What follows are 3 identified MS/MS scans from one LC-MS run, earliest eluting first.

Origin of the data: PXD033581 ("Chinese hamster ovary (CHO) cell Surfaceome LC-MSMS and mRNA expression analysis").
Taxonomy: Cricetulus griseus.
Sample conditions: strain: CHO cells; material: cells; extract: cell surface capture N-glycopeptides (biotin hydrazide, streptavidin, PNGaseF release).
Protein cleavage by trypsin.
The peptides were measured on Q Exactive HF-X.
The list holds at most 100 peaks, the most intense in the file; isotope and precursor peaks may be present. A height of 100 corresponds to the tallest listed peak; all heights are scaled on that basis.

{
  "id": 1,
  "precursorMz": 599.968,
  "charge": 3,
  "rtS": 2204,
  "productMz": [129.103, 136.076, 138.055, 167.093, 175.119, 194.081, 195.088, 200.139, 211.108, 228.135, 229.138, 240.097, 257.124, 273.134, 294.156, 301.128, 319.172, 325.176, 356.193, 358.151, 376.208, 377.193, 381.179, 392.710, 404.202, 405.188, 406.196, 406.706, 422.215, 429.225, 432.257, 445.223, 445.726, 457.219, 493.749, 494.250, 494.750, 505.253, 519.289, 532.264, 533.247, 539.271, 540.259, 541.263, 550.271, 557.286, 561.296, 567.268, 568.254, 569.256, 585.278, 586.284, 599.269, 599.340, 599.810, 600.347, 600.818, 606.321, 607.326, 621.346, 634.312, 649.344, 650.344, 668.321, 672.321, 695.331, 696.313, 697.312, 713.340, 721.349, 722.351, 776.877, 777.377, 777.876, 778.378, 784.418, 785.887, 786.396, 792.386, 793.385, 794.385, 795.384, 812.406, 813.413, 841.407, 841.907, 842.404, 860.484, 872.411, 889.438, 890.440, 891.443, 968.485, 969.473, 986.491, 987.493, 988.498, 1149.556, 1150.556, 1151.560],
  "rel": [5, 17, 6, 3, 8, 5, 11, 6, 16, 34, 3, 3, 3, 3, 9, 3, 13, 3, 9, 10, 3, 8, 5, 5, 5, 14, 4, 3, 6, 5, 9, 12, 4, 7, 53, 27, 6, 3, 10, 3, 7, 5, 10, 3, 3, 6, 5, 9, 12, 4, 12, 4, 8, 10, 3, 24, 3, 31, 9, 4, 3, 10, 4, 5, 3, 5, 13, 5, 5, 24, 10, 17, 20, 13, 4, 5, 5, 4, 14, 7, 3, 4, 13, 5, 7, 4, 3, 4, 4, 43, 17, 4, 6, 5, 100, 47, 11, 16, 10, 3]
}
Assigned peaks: 136.076 [immonium Y] | 167.093 [GH-CO internal] | 175.119 [y1] | 195.088 [GH internal] | 200.139 [a2] | 211.108 [b2-NH3] | 228.135 [b2] | 229.138 [b2 iso1] | 257.124 [QQ internal] | 273.134 [HY-CO internal] | 294.156 [VGH internal] | 301.128 [HY internal] | 319.172 [y3] | 325.176 [b6++] | 356.193 [b3] | 358.151 [GHY internal] | 381.179 [PPAN(+0.98) internal] | 406.706 [b7++] | 422.215 [QVGH internal] | 432.257 [y4] | 445.223 [y9++] | 445.726 [y9++ iso1] | 457.219 [VGHY internal] | 493.749 [y10++] | 494.250 [y10++ iso1] | 494.750 [y10++ iso2] | 519.289 [y5] | 606.321 [y6] | 607.326 [y6 iso1] | 621.346 [a6] | 649.344 [b6] | 650.344 [b6 iso1] | 672.321 [y13++] | 713.340 [y14-NH3++] | 721.349 [y7] | 722.351 [y7 iso1] | 776.877 [y15-H2O++] | 777.377 [y15-NH3++] | 777.876 [y15-NH3++ iso1] | 778.378 [y15-NH3++ iso2] | 785.887 [y15++] | 792.386 [y8] | 793.385 [y8 iso1] | 794.385 [y8 iso2] | 795.384 [b7-NH3] | 812.406 [b7] | 813.413 [b7 iso1] | 841.407 [y16-NH3++] | 841.907 [y16-NH3++ iso1] | 842.404 [y16-NH3++ iso2] | 872.411 [y9-NH3] | 889.438 [y9] | 890.440 [y9 iso1] | 891.443 [y9 iso2] | 968.485 [y10-H2O] | 969.473 [y10-NH3] | 986.491 [y10] | 987.493 [y10 iso1] | 988.498 [y10 iso2] | 1149.556 [y11] | 1150.556 [y11 iso1] | 1151.560 [y11 iso2]
Candidates, best first:
1) VQQVGHYPPAN(+0.98)SSLGSR | firm
PTMs: deamidation on N11; Matched intensity: 76%; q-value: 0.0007

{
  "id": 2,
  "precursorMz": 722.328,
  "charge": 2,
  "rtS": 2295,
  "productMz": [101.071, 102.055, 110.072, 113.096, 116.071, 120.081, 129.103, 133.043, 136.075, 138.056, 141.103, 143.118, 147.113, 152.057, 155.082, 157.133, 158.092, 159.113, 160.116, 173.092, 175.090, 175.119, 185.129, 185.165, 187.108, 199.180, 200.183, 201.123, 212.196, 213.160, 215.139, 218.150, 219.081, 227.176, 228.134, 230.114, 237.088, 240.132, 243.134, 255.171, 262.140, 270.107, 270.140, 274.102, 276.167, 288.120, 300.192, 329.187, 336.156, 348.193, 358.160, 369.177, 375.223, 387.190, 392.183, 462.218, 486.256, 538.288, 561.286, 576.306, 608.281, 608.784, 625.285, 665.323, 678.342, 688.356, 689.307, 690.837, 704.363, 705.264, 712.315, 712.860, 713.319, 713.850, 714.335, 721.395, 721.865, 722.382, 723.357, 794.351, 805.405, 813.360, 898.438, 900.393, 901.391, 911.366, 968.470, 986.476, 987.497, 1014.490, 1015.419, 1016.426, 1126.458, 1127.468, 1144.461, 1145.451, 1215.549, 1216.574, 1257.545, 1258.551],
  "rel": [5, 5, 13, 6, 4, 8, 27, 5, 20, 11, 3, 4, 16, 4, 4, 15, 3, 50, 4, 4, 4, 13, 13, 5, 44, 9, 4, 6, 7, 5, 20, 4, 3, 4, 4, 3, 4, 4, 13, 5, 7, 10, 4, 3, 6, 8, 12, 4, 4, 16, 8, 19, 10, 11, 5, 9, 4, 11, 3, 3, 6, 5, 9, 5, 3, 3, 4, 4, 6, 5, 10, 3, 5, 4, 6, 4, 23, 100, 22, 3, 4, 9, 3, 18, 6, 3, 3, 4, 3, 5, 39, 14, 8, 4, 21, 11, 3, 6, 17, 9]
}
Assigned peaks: 102.055 [immonium E] | 129.103 [y1-H2O] | 136.075 [immonium Y] | 147.113 [y1] | 159.113 [a2] | 160.116 [a2 iso1] | 187.108 [b2] | 201.123 [y2-NH3] | 218.150 [y2] | 300.192 [b3] | 358.160 [LEN(+0.98) internal] | 462.218 [y4] | 625.285 [y5] | 712.315 [y6] | 713.319 [y6 iso1] | 714.335 [b7-H2O] | 813.360 [y7] | 900.393 [y8] | 901.391 [y8 iso1] | 1015.419 [y9] | 1016.426 [y9 iso1] | 1126.458 [y10-H2O] | 1127.468 [y10-H2O iso1] | 1144.461 [y10] | 1257.545 [y11] | 1258.551 [y11 iso1]
Candidates, best first:
1) SVLEN(+0.98)STSYDEAK | firm
PTMs: deamidation on N5; Matched intensity: 39%; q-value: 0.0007; Source protein: Acid ceramidase (Asah1, A0A9J7EZ11)

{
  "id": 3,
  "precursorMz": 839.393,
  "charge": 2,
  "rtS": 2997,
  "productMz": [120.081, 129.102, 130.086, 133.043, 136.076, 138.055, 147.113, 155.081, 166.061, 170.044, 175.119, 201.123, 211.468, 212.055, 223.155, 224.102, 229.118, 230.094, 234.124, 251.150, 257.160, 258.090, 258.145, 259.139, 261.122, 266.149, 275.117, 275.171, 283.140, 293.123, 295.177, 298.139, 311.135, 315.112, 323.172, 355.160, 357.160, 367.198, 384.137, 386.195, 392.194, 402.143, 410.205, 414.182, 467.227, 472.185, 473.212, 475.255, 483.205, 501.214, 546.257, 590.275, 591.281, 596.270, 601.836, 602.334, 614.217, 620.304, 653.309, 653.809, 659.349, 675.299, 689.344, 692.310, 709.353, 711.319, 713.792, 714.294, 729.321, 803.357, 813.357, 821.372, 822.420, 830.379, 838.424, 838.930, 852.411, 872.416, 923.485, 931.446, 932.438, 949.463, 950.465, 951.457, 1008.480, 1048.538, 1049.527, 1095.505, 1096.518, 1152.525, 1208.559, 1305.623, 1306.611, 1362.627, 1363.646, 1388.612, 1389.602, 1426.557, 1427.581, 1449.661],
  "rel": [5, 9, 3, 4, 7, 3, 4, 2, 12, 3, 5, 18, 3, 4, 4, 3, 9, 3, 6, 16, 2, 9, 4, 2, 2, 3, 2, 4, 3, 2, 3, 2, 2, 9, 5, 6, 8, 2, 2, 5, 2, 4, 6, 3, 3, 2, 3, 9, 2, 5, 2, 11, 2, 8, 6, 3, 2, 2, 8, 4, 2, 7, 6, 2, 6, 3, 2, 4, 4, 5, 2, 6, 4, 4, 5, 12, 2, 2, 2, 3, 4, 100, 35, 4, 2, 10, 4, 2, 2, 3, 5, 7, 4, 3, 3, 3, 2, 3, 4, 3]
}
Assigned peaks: 129.102 [y1-H2O] | 130.086 [y1-NH3] | 136.076 [immonium Y] | 147.113 [y1] | 257.160 [y2-H2O] | 258.145 [y2-NH3] | 275.171 [y2] | 298.139 [b3-NH3] | 355.160 [b4-NH3] | 475.255 [y4] | 546.257 [PYVDA internal] | 590.275 [y5] | 591.281 [y5 iso1] | 596.270 [y10-H2O++] | 675.299 [PYVDAE internal] | 689.344 [y6] | 711.319 [b7-H2O] | 729.321 [b7] | 830.379 [prec-H2O++] | 852.411 [y7] | 931.446 [y8-H2O] | 932.438 [y8-NH3] | 949.463 [y8] | 950.465 [y8 iso1] | 1048.538 [y9]
Candidates, best first:
1) NLSGPC[+58.0055]VPYVDAEQK | good